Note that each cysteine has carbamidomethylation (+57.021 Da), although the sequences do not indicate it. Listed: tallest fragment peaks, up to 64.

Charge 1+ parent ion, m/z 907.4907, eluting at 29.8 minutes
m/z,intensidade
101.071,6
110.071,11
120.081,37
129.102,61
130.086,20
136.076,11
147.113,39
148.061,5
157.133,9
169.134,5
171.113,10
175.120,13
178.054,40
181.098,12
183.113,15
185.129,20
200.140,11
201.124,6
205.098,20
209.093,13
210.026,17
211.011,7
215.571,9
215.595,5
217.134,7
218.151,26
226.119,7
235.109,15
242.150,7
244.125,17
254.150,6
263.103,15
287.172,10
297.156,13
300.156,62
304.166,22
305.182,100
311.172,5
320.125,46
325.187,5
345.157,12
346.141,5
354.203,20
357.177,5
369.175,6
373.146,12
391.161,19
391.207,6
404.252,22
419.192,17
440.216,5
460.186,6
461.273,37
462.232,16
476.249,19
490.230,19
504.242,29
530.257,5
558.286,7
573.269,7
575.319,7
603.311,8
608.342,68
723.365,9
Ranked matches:
* LADFGVSAK (prob. 99%)
Chemical formula: C41H66N10O13; Explained intensity: 64%; Observed mass: 906.483 Da; Residues the ladder does not order: L1-A2
Peak identities: 120.081: immonium F, 129.102: y1-H2O, 147.113: y1, 157.133: a2, 185.129: b2, 200.140: y2-H2O, 205.098: internal FG, 218.151: y2, 235.109: internal DF-CO, 263.103: internal DF, 287.172: y3-H2O, 300.156: b3, 304.166: internal FGV, 305.182: y3, 320.125: internal DFG, 391.161: internal ADFG, 404.252: y4, 419.192: internal DFGV, 461.273: y5, 476.249: a5, 504.242: b5, 575.319: a6, 603.311: b6, 608.342: y6, 723.365: y7

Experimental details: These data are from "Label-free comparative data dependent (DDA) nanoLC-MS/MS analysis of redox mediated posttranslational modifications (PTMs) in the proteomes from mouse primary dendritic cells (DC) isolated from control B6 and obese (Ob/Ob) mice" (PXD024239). The sample was prepared from Mus musculus. Protease for the digest: trypsin. For these measurements the instrument was Q Exactive HF.